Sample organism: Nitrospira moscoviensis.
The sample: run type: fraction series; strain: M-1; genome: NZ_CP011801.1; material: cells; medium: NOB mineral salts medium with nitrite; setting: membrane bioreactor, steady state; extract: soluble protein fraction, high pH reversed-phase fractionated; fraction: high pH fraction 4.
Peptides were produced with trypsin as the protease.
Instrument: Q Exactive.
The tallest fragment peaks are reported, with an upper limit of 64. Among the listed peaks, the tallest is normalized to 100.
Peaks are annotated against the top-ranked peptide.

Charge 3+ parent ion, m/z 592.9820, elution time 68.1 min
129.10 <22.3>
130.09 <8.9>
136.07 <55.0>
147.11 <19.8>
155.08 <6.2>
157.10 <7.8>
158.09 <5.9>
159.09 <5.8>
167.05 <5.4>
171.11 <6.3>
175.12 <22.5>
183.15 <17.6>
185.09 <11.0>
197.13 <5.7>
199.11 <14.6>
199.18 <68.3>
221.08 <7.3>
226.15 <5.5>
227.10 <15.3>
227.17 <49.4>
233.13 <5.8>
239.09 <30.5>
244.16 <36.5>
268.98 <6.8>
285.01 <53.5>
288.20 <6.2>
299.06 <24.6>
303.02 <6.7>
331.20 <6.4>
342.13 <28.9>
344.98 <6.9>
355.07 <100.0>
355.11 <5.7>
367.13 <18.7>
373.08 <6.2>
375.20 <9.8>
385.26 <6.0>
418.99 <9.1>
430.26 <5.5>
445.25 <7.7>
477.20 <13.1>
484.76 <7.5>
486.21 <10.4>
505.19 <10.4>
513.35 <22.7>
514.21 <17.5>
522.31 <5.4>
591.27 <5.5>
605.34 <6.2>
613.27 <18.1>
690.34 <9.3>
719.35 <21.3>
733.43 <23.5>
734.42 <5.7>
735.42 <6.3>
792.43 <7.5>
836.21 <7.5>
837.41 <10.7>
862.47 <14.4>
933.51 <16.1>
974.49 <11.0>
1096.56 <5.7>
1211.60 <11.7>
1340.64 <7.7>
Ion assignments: y1-H2O = 129.10, y1-NH3 = 130.09, imm Y = 136.07, y1 = 147.11, a2 = 199.18, b2 = 227.17, PED internal = 342.13, PEDY internal = 505.19, y4 = 513.35, y12 2+ = 719.35, y6 = 733.43, y7 = 862.47, y8 = 933.51, y9 = 1096.56, y10 = 1211.60, y11 = 1340.64
Plausible peptides: {"ILLPEDYAEGYPLRK": "90%"}
Modified residues: none; Molecular formula: C83H129N19O24; Theoretical neutral mass: 1775.9458 Da; From protein: NADH-quinone oxidoreductase, subunits C and D (nuoCD, A0A0K2G8R0); Taxon: Nitrospira moscoviensis; Neutral mass: 1775.924 Da; Order not fixed by the main ion series: G10-Y11, P12-R14